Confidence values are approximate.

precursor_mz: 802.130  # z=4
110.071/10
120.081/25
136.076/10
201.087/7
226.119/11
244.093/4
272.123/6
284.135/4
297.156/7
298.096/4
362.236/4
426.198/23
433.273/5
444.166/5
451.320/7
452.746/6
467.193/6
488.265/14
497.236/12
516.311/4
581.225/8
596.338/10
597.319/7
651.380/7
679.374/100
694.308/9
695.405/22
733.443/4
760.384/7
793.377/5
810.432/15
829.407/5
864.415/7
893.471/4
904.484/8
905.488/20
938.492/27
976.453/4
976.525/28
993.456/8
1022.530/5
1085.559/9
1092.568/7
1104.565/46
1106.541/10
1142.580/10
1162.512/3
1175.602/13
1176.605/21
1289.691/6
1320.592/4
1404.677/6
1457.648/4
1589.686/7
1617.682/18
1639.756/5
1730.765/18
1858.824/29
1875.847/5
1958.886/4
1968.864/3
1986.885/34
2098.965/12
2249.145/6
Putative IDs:
* (tmtpro)-EYYSEADASHC(cam)IQQILEAVLHC(cam)HQ (99%)
Mods: a TMTpro tag on the N-terminus, carbamidomethylation on C11 and carbamidomethylation on C22
Formula: C132[13C]7H210N36[15N]2O45S2
Calculated monoisotopic mass: 3204.4929 Da
Matched intensity: 31%
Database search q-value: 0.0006
Peptide ends: one end was not made by the enzyme
Peak identities: 1986.885 b14, 1858.824 b13, 1730.765 b12, 1617.682 b11, 497.236 y8++, 110.071 imm(H), 136.076 imm(Y), 1106.541 y9, 694.308 y5, 581.225 y4, 993.456 y8, 760.384 b3, 597.319 b2, 864.415 y7, 1589.686 a11, 444.166 y3, 793.377 y6, 829.407 b4-H2O, 284.135 y2, 1958.886 a14, 1457.648 b10, 976.453 b5, 1320.592 b9, 1162.512 b7, 1968.864 b14-H2O

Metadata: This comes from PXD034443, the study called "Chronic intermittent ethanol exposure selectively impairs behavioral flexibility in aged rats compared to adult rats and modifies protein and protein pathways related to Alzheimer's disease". Origin (species): Rattus norvegicus. The peptides result from digestion with trypsin. The experiment used Q Exactive HF as its mass spectrometer.